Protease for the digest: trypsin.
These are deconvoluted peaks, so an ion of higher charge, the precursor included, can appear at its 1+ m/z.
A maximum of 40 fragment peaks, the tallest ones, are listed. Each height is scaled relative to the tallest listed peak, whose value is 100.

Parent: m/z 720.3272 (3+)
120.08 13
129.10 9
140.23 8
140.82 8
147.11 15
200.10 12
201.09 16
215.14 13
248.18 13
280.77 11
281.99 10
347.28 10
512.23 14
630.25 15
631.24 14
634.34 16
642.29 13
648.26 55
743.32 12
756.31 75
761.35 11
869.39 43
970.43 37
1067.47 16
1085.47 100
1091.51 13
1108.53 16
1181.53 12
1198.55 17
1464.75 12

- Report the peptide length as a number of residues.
  The peptide has 19 residues.

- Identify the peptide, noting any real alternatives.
  QAFDDAIAELDTLN[Deamidated]EDSYK
Estimated probability: 0.95

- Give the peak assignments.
  y1+ 147.11
y4+ 512.23
y6+ 756.31
y7+ 869.39
y8+ 970.43
y9+ 1085.47
y10+ 1198.55
b2+ 200.10
b6+ 648.26
b7+ 761.35
y1-H2O+ 129.10
y10-NH3+ 1181.53
b6-H2O+ 630.25
b6-NH3+ 631.24
internal AE 201.09
internal TL 215.14
Imm-F 120.08

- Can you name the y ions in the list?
  y1, y4, y6, y7, y8, y9 and y10.